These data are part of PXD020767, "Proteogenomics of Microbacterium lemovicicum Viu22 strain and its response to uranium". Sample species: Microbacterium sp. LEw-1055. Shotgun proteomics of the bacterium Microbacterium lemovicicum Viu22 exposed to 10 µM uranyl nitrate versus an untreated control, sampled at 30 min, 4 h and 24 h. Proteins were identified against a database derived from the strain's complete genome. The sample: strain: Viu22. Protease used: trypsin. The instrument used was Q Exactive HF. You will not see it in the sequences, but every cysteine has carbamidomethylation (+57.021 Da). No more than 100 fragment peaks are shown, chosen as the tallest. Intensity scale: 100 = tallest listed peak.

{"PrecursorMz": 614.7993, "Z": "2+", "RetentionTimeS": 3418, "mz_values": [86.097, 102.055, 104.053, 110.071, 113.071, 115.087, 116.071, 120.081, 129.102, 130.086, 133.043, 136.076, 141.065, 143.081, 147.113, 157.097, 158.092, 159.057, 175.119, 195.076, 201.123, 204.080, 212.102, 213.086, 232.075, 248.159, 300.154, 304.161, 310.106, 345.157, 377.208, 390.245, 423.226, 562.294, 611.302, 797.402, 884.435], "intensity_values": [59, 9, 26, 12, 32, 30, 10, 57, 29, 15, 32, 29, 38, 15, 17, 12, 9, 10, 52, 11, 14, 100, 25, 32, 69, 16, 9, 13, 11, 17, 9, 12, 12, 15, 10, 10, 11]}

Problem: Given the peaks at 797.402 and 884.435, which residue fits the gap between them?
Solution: It works out to 87.033, which fits serine (S) (residue mass 87.032).

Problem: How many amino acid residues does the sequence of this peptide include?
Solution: 11 residues in total.

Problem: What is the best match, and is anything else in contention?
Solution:
- CALSSVTSFEK 0.99

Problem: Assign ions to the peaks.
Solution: {"86.097": "immonium L/I", "102.055": "immonium E", "120.081": "immonium F", "129.102": "y1-H2O+", "130.086": "y1-NH3+", "133.043": "a1+", "147.113": "y1+", "201.123": "internal-LS", "204.080": "a2+", "232.075": "b2+", "345.157": "b3+", "423.226": "y3+", "611.302": "y5+", "797.402": "y7+", "884.435": "y8+"}

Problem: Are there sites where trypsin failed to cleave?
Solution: No missed cleavages.